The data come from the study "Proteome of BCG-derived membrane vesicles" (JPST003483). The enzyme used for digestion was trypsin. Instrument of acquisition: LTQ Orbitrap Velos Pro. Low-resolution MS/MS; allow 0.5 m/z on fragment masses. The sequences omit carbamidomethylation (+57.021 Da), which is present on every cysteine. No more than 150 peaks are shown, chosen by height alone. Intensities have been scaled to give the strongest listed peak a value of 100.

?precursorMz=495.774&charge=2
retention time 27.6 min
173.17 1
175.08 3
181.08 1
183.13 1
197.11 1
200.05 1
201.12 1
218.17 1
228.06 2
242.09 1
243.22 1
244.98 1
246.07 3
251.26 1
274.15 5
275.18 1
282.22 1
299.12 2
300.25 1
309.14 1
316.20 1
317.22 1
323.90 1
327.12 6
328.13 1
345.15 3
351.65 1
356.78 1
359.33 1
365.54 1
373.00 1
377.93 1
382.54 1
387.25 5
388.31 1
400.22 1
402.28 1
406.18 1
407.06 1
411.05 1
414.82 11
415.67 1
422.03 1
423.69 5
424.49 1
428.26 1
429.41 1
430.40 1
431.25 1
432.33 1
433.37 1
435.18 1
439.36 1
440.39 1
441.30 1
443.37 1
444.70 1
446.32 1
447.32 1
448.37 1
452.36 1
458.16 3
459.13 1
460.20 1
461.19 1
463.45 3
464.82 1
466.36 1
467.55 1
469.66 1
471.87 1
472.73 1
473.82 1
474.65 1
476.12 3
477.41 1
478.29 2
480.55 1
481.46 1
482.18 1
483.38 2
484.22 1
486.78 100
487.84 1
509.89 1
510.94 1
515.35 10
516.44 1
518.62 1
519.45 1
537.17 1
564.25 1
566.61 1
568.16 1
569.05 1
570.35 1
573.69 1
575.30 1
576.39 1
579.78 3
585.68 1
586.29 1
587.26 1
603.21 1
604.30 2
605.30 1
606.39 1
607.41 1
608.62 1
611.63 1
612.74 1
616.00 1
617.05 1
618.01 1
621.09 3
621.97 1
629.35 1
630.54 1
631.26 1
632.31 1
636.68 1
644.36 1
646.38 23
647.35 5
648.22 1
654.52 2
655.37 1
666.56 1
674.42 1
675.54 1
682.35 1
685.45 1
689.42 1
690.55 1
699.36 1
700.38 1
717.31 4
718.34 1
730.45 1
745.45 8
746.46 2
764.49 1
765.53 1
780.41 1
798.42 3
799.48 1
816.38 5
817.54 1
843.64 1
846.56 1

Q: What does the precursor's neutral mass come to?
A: Neutral mass = 2 × (m/z − 1.00728) = 989.533 Da.

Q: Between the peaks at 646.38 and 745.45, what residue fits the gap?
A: The observed gap, 99.07, agrees with the residue mass of valine (V), 99.07.

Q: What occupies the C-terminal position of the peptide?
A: R, that is, arginine.

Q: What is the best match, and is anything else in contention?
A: SGTVMQIVR
ID confidence: confident, 99%
Other candidates: none

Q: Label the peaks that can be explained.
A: y1 (175.08); y2 (274.15); y3 (387.25); y4 (515.35); y5 (646.38); y6 (745.45); y7++ (423.69); b3 (246.07); b4 (345.15); b5 (476.12); b6 (604.30); b7 (717.31); b8 (816.38); y7-H2O++ (414.82); b3-H2O (228.06); b4-H2O (327.12); b5-H2O (458.16); b8-H2O (798.42); precursor-H2O++ (486.78); y3 isotope (388.31); b5-H2O isotope (459.13); y4 isotope (516.44); b6 isotope (605.30); y5 isotope (647.35); b7 isotope (718.34); y6 isotope (746.46); b8-H2O isotope (799.48); b8 isotope (817.54)

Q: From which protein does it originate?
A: ESX-3 secretion system protein EccD3 (eccD3, P9WNQ3), residues 2 to 10.

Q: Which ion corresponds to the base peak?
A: m/z: 486.78 | Ion: precursor-H2O++ | Description: the whole peptide after loss of water